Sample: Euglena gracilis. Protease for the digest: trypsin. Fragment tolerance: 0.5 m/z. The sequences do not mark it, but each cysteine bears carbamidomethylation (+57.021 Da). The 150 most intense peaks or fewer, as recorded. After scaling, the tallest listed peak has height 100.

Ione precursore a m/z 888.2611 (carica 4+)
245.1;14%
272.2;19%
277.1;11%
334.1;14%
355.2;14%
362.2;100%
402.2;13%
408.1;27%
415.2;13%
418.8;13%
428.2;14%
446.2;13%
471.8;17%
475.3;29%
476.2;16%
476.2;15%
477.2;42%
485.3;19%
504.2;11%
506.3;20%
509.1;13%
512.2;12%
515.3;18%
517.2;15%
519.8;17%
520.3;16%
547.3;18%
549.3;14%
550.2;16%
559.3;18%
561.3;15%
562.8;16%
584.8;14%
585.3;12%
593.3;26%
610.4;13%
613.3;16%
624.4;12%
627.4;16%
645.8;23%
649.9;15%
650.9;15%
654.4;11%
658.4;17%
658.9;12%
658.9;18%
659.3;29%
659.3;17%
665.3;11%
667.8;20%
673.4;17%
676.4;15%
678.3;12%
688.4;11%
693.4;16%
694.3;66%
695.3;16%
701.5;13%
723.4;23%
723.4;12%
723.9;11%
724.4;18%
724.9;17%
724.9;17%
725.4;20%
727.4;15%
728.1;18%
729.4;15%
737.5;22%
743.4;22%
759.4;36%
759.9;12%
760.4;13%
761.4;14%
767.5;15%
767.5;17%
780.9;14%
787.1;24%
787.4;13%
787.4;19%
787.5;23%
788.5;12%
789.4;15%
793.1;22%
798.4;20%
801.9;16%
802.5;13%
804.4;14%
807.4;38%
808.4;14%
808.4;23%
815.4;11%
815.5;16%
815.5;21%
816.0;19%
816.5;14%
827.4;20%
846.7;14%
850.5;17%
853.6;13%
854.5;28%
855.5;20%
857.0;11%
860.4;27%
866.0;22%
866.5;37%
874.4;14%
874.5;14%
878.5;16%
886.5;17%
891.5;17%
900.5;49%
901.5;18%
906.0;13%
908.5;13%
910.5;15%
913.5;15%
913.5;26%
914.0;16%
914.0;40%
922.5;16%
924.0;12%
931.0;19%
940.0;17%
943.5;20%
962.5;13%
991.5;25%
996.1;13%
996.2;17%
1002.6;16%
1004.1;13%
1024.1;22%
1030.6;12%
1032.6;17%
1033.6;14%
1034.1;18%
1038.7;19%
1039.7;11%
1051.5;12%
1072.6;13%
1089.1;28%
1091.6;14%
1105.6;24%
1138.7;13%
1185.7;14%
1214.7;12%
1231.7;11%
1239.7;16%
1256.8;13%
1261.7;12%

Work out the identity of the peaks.
ion	m/z
y3+	362.2
y4+	476.2
y5+	547.3
y6+	694.3
y7+	807.4
y9+	991.5
b4+	428.2
b6+	654.4
b7+	767.5
b8+	854.5
b10+	1038.7
b11+	1185.7
b14++	759.4
b16++	866.5
b17++	922.5
b18++	1004.1
b19++	1032.6
b20++	1089.1
b21++	1138.7
y6-H2O+	676.4
b17-H2O++ or b17-NH3++	914.0
y6+ isotope	695.3
y7+ isotope	808.4
b8+ isotope	855.5
b10+ isotope	1039.7

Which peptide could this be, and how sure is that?
IRGTLLLSLAFMEALTIYGLVVALAIIFANPFV - 0.99

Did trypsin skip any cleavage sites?
1 altogether: after R2.

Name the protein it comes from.
ATP synthase subunit c, chloroplastic (atpH, P10603), residues 49 to 81.

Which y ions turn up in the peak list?
y3, y4, y5, y6, y7 and y9.

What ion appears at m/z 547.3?
The ion y5+ accounts for m/z 547.3: the last 5 residues (ANPFV), charge 1+.